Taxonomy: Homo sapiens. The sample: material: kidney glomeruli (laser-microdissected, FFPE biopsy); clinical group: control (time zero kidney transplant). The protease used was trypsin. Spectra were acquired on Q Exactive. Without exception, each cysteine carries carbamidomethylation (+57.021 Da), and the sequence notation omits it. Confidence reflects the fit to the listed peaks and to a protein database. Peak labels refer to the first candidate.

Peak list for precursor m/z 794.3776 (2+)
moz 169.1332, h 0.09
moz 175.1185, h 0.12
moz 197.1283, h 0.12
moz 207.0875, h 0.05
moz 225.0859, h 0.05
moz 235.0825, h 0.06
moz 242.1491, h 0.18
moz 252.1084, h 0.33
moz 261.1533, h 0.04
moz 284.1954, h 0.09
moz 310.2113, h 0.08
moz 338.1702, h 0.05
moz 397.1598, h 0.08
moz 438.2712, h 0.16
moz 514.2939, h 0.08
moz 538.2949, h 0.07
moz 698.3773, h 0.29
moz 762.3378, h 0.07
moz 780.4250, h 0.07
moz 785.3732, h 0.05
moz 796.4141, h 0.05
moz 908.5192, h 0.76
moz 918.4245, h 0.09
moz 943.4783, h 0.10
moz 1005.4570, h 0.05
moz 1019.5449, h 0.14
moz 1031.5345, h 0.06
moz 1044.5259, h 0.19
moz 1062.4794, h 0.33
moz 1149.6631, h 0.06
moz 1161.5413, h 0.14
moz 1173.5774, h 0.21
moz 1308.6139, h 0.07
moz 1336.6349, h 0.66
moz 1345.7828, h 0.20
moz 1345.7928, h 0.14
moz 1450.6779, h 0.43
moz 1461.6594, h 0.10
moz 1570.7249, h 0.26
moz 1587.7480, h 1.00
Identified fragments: y1 (175.12); y4 (538.29); y6 (780.43); y7 (943.48); y8 (1044.53); y9 (1173.58); y10 (1336.63); y11 (1450.68); b2 (252.11); b2-NH3 (235.08); b3-H2O (397.16); p-H2O++ (785.37)
Interpretation: HNYETYLEYISR (prob. 99%)
Mods: none
Chemical formula: C72H102N18O23
Precursor error: +2.6 ppm
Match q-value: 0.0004
Protein: Membrane-associated guanylate kinase, WW and PDZ domain-containing protein 2 (MAGI2, Q86UL8)
Position in protein: 542-553
Neutral mass: 1586.741 Da
Order not shown by the fragments: L7-E8, Y9-S11